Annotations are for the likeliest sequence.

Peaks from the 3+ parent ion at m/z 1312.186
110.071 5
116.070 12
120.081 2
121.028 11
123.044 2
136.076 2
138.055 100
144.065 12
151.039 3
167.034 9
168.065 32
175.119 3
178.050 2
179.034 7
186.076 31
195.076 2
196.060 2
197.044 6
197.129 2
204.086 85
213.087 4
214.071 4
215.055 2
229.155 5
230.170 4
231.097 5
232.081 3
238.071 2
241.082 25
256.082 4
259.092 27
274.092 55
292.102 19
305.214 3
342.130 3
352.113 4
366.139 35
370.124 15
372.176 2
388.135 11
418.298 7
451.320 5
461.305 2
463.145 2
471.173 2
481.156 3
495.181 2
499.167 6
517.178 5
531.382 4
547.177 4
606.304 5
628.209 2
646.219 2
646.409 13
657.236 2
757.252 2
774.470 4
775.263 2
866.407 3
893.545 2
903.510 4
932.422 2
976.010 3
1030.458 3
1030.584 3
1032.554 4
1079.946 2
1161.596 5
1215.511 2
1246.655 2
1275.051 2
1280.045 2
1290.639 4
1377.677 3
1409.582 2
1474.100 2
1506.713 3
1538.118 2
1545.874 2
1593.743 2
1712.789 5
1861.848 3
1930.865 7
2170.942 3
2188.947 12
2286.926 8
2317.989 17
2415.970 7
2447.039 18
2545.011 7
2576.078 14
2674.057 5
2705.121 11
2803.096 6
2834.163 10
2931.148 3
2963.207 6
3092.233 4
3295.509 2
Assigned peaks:
116.070	y(1)
229.155	y(2)
418.298	b(1)
531.382	b(2)
646.409	b(3)
774.470	b(4)
903.510	b(5)
1032.554	b(6)
1161.596	b(7)
1290.639	b(8)
1377.677	b(9)
1506.713	b(10)
1593.743	b(11)
1861.848	b(13)
2286.926	b(16)
2415.970	b(17)
2545.011	b(18)
2674.057	b(19)
2803.096	b(20)
1712.789	b(12)-H2O
1930.865	b(14)-H3PO4
1030.458	b(15)-H3PO4²⁺
2188.947	b(16)-H3PO4
2317.989	b(17)-H3PO4
2447.039	b(18)-H3PO4
2576.078	b(19)-H3PO4
2705.121	b(20)-H3PO4
2834.163	b(21)-H3PO4
2963.207	b(22)-H3PO4
3092.233	b(23)-H3PO4
370.124	int(EEE-H2O)
372.176	int(EEL)
388.135	int(EEE)
517.178	int(EEEE)
110.071	immonium H
305.214	tag ion
Leading candidate: [TMTpro]-LLDQEEEESESHMS[Phospho]EEEEEEEEEEEEELP, high, 95%
Modified residues: a TMTpro tag on the N-terminus and phosphorylation on S14
Calculated monoisotopic mass: 3933.5367 Da
Cleavages seen: 19 of 28
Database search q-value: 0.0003
Observed mass: 3933.536 Da
Order taken from the database: H12-M13, S14-E16

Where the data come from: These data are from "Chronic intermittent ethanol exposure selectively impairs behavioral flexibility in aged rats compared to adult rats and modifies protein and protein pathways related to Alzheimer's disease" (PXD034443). Organism(s): Rattus norvegicus. The sample: material: hippocampus; time: young adult (8 weeks old at start); extract: phosphopeptide enrichment; tmt mix: ethanol gavage and water gavage rats; fraction: 3. The protease used was trypsin. Mass spectrometer used: Q Exactive HF.